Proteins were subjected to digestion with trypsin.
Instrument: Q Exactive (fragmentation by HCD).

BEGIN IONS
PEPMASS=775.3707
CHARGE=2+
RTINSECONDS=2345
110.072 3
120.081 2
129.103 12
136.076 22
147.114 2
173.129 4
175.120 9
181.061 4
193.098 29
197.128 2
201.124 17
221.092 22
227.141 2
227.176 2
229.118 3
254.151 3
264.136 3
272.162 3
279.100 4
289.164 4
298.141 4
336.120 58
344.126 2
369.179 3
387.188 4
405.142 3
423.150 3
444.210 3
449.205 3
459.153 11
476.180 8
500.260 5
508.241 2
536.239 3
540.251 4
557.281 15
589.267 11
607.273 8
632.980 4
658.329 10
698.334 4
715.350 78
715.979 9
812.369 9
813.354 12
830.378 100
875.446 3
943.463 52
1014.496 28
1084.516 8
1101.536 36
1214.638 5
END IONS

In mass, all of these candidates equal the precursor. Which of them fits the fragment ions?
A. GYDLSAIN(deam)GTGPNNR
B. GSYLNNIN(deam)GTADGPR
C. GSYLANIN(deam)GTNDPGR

A - GYDLSAIN(deam)GTGPNNR.

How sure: 99%
Fragment matches: {"136.076": "immonium Y", "173.129": "int(LS-CO)", "175.120": "y1+", "193.098": "a2+", "201.124": "int(LS)", "221.092": "b2+", "229.118": "int(DL)", "254.151": "int(LSA-H2O)", "272.162": "int(LSA)", "279.100": "int(YD)", "289.164": "y2+", "336.120": "b3+", "387.188": "int(DLSA)", "449.205": "b4+", "500.260": "y4+", "508.241": "a5+", "536.239": "b5+", "540.251": "y5-NH3+", "557.281": "y5+", "589.267": "b6-H2O+", "607.273": "b6+", "658.329": "y6+", "715.350": "y7+", "812.369": "y8-H2O+", "813.354": "y8-NH3+", "830.378": "y8+", "943.463": "y9+", "1014.496": "y10+", "1084.516": "y11-NH3+", "1101.536": "y11+"}